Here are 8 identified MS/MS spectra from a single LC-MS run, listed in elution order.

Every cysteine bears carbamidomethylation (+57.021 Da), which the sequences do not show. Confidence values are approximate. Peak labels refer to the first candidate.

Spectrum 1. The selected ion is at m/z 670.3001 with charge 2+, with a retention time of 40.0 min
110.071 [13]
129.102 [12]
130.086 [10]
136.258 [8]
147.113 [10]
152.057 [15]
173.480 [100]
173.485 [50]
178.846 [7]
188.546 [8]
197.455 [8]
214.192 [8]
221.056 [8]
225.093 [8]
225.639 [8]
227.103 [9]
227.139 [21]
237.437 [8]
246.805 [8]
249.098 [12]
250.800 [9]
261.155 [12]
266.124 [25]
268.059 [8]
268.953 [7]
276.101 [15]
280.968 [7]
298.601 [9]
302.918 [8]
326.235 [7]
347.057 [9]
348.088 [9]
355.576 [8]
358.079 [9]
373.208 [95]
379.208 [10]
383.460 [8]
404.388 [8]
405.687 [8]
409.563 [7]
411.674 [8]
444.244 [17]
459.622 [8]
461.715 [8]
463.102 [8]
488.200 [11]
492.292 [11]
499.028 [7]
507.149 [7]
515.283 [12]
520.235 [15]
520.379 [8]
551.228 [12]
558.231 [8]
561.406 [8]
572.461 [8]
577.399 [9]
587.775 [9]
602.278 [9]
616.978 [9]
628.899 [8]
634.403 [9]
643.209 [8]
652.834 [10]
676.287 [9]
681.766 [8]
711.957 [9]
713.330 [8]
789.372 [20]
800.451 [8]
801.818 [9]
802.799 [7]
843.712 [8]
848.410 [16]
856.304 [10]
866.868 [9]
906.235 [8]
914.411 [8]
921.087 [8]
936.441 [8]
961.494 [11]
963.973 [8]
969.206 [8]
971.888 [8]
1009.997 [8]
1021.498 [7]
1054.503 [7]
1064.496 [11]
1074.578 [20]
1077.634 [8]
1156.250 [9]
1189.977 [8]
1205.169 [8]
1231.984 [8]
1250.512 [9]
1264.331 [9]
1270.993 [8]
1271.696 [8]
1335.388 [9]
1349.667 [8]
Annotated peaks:
129.102  y1-H2O
130.086  y1-NH3
147.113  y1
276.101  b2
488.200  y4-NH3
551.228  b4
587.775  y10-H2O++
676.287  y6
789.372  y7
936.441  y8
1064.496  y9
Top hit: M[Oxidation]QQFLGNNEDK (strong, 90%)
Molecular formula: C55H86N16O21S
Theoretical neutral mass: 1338.5874 Da
Organism: Chlamydomonas reinhardtii
Looks chimeric with: HQLIGATVGSDNK/2 at m/z 670.35, with y2 261.155, b2 266.124, b3 379.208, b4 492.292, y5 520.235, y9 848.410, y10 961.494, y11 1074.578

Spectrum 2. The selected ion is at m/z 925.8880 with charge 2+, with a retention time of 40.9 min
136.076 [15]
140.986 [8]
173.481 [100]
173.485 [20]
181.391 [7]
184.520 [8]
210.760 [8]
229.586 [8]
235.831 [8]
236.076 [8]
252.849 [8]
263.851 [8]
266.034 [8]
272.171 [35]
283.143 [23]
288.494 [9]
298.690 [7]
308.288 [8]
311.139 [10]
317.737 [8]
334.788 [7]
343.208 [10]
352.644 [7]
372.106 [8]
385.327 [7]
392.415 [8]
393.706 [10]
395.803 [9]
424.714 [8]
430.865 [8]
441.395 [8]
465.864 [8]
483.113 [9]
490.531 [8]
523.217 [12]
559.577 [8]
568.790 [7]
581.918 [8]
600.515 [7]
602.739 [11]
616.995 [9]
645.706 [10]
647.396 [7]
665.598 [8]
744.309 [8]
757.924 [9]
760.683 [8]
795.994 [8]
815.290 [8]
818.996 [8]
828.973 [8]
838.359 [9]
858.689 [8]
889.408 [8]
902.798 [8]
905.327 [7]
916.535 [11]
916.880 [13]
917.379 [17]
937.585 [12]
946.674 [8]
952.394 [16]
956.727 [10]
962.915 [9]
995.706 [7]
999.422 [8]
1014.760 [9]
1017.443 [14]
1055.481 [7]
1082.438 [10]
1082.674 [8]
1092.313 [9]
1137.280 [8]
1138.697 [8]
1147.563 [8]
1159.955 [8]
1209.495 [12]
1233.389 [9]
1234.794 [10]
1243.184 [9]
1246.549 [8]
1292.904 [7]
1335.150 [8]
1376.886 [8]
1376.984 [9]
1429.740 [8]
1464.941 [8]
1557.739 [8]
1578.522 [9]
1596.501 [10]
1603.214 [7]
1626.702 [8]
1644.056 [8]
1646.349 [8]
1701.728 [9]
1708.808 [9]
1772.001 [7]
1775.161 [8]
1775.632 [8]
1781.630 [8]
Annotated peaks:
136.076  immonium Y
272.171  y2
283.143  a2
311.139  b2
343.208  y3
523.217  b4-H2O
838.359  y7
916.880  precursor-H2O++
917.379  precursor-NH3++
952.394  y8
1017.443  y9-CH4SO
1082.438  b9-H2O
1209.495  y10
1246.549  y11-CH4SO
Top hit: YFTETQENSNM[Oxidation]M[Oxidation]APR (strong, 90%)
Molecular formula: C76H115N21O29S2
Theoretical neutral mass: 1849.7611 Da
Organism: Chlamydomonas reinhardtii

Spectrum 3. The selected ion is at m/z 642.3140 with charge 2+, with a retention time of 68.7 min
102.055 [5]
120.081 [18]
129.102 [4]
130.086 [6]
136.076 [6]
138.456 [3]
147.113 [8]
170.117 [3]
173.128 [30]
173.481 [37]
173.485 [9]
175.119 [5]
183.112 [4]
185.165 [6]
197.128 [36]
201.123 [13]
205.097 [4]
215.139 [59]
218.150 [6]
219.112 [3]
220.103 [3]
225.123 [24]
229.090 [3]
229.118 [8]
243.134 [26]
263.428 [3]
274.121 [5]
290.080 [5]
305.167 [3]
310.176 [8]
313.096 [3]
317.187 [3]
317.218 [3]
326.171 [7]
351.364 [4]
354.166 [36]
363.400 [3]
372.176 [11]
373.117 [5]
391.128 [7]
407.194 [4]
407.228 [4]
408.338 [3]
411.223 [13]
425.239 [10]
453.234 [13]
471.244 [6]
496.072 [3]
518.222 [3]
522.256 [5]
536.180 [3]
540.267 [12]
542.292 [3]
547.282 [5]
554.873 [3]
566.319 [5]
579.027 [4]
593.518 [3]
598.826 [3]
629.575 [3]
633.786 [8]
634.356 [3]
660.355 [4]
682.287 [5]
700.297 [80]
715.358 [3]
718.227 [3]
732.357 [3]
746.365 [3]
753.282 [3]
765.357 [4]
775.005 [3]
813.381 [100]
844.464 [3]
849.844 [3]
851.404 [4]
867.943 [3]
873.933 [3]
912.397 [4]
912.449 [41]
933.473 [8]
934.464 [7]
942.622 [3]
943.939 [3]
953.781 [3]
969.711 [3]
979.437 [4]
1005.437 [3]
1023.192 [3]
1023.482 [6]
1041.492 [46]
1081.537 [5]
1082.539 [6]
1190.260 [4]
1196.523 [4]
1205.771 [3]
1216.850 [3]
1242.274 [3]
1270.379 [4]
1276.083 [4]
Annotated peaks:
102.055  a1
129.102  y1-H2O
130.086  y1-NH3
136.076  immonium Y
147.113  y1
201.123  int EV-CO
215.139  a2
225.123  b2-H2O
229.118  int EV
243.134  b2
274.121  int IC
290.080  int CE
310.176  y2
354.166  b3-H2O
372.176  b3
373.117  int CET-H2O
391.128  int CET
407.194  y6++
411.223  y3
453.234  b4-H2O
471.244  b4
522.256  y4-H2O
540.267  y4
566.319  b5-H2O
682.287  y5-H2O
700.297  y5
813.381  y6
912.449  y7
1023.482  y8-H2O
1041.492  y8
Top hit: ELEVICETYK (very strong, 99%)
Molecular formula: C56H90N12O20S
Theoretical neutral mass: 1282.6115 Da
Organism: Chlamydomonas reinhardtii

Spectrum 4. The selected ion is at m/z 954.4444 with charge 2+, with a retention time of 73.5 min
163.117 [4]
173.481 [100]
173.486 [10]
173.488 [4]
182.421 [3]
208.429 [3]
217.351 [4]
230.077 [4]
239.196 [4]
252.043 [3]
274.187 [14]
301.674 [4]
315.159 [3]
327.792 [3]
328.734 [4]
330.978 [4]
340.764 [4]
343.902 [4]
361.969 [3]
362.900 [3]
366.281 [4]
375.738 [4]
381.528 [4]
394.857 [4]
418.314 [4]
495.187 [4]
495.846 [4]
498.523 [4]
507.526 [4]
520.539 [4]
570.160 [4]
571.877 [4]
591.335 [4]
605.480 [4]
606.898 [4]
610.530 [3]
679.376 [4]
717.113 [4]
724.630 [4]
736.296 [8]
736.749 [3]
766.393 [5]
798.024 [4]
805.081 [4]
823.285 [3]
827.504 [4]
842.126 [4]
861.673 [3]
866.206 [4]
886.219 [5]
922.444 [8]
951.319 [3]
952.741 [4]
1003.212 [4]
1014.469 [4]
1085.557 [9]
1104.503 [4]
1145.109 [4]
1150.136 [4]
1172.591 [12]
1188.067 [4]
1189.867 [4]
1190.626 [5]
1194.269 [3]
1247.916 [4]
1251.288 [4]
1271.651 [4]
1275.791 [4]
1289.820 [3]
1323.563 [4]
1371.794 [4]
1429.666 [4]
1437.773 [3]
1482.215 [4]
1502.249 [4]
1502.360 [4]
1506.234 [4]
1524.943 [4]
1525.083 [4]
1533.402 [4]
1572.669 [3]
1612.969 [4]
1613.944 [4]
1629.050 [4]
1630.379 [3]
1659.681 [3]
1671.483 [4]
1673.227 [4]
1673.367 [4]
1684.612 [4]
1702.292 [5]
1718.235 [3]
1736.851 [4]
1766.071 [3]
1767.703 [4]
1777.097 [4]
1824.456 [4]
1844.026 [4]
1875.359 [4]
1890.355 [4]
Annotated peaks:
230.077  b3
274.187  y2
736.296  b7
766.393  y14++
922.444  precursor-CH4SO++
1085.557  y10
1172.591  y11
1271.651  y12
Top hit: GGDM[Oxidation]PYVSPDGNTIVDVR (strong, 90%)
Molecular formula: C80H126N22O30S
Theoretical neutral mass: 1906.8731 Da
Organism: Chlamydomonas reinhardtii

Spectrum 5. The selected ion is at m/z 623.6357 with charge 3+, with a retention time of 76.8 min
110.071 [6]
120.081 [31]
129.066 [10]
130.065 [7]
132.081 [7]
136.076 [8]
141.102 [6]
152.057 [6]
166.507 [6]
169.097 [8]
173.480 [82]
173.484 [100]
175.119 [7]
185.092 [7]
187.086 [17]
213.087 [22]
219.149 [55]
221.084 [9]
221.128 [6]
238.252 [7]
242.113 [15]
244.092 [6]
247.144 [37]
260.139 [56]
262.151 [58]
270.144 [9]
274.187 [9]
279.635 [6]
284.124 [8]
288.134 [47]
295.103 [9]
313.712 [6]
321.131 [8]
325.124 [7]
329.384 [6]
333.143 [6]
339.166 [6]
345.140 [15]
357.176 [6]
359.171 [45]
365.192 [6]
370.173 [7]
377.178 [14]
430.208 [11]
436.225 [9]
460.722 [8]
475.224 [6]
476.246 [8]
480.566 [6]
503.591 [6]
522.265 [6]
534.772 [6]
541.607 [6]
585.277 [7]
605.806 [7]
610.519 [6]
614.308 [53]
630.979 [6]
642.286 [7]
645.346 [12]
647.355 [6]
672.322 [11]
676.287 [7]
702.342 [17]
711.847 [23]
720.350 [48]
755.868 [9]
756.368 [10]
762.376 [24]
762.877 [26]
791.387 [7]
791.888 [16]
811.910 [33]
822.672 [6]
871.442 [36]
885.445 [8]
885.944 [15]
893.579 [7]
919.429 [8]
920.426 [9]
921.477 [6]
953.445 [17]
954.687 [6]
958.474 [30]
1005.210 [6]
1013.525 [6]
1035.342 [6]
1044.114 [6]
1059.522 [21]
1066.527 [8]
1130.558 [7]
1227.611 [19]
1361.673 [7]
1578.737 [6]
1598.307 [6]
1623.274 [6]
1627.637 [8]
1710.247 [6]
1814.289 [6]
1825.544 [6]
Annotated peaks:
110.071  immonium H
120.081  immonium F
175.119  y1
260.139  a2
270.144  int PAT
274.187  y2
284.124  int APD
288.134  b2
357.176  int PATS
359.171  b3
430.208  b4
436.225  y7++
614.308  y11++
642.286  b6
645.346  y5
720.350  y13++
755.868  y14++
756.368  y14++ 13C
791.387  y15++
871.442  y7
958.474  y8
1059.522  y9
1130.558  y10
1227.611  y11
Top hit: TWAAPDPATSPESFHVR (very strong, 99%)
Molecular formula: C84H121N23O26
Theoretical neutral mass: 1867.8853 Da
Organism: Chlamydomonas reinhardtii

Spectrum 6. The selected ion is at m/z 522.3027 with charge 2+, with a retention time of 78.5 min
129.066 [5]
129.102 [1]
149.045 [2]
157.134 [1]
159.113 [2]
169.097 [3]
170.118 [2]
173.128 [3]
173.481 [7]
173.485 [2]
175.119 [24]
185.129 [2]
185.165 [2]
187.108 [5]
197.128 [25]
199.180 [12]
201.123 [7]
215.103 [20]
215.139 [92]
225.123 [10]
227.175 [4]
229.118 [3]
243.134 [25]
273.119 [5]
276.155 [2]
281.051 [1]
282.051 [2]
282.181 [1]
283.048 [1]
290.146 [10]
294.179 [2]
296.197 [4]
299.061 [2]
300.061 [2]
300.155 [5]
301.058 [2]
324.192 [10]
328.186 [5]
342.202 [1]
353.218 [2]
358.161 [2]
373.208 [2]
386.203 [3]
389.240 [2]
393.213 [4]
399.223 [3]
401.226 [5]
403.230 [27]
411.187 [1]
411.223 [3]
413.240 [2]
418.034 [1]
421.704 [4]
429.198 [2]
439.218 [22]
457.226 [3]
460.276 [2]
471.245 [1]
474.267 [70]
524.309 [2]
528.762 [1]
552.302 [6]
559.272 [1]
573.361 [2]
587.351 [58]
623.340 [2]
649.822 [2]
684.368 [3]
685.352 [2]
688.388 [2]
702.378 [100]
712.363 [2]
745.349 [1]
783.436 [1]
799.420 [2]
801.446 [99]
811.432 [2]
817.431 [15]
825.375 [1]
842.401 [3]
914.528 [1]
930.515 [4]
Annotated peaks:
129.102  y1-H2O
199.180  a2
227.175  b2
276.155  y2
389.240  y3
460.276  y4
471.245  b4
573.361  y5
688.388  y6
799.420  y7-H2O
817.431  y7
930.515  y8
Top hit: LLEDLALEK (strong, 90%)
Molecular formula: C47H82N10O16
Theoretical neutral mass: 1042.5910 Da
Organism: Chlamydomonas reinhardtii

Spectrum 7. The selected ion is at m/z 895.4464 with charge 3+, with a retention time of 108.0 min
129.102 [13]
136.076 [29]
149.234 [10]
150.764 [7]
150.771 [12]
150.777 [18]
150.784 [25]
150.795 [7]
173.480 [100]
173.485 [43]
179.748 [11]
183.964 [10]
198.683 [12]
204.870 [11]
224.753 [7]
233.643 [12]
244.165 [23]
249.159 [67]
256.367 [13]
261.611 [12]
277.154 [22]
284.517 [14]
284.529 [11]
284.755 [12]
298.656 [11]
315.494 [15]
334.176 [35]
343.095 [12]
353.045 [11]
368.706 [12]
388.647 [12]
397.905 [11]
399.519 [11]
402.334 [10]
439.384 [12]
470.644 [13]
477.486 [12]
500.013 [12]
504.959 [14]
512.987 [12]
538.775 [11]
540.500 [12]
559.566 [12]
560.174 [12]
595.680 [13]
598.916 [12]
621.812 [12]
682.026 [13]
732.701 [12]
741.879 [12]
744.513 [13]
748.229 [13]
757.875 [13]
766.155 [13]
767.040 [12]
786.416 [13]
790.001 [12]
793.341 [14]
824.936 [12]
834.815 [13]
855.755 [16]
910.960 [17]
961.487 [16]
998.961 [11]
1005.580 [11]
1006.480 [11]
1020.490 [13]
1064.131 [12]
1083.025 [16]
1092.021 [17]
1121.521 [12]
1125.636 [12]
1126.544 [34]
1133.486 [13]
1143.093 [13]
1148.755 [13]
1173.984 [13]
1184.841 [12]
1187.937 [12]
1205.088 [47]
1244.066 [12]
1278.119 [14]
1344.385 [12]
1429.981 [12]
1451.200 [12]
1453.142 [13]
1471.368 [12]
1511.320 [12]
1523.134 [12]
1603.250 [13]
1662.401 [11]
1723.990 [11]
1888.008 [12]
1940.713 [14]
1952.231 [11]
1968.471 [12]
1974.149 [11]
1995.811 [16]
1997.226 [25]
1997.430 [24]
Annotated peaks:
129.102  y1-H2O
136.076  immonium Y
244.165  y2
249.159  a2
277.154  b2
334.176  b3
910.960  y18++
961.487  y19++
1083.025  y21++
1126.544  y22++
Top hit: YIGVSNETSYGVSEFSHLAASAGLPK (strong, 90%)
Molecular formula: C120H182N30O40
Theoretical neutral mass: 2683.3130 Da
Organism: Chlamydomonas reinhardtii

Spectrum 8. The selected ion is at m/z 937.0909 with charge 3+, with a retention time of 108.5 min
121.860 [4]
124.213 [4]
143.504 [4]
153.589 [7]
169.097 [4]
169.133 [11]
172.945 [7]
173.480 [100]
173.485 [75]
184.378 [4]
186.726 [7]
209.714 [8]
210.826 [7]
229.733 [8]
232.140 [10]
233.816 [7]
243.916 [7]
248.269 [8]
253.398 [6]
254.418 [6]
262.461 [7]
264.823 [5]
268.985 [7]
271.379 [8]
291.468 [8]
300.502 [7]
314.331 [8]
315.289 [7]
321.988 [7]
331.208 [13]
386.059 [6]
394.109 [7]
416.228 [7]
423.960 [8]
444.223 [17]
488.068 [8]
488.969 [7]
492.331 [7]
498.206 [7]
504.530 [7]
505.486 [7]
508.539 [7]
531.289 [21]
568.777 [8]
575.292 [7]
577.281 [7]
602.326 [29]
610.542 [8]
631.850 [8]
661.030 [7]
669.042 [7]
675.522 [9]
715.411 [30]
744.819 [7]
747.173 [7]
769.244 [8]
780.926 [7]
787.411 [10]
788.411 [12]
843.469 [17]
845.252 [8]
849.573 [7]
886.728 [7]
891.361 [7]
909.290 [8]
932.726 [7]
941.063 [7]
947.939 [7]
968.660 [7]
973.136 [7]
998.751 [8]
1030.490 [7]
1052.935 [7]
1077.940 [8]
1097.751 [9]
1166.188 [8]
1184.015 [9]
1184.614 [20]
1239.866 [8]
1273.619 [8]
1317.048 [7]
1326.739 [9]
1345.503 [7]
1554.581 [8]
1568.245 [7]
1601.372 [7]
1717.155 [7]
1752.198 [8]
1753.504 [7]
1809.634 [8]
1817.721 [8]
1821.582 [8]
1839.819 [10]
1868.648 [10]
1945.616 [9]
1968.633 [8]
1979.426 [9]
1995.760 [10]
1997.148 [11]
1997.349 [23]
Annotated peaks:
232.140  y2
331.208  y3
416.228  a5
444.223  b5
531.289  y5
602.326  y6
715.411  y7
843.469  y8
Top hit: FGAPAPACSFLCDDDNDLQLAAEVGR (strong, 90%)
Molecular formula: C119H181N33O42S2
Theoretical neutral mass: 2808.2483 Da
Organism: Chlamydomonas reinhardtii

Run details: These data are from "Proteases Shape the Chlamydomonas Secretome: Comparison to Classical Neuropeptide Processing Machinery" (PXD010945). Organism of origin: Chlamydomonas reinhardtii. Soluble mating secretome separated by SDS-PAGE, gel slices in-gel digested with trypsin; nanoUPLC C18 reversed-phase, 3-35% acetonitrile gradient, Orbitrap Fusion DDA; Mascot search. Sample conditions: material: soluble secretome of mating gametes; extract: SDS-PAGE gel slice, tryptic digest. The proteins had been digested by trypsin. The measurements used Orbitrap Fusion as the mass spectrometer and HCD for fragmentation.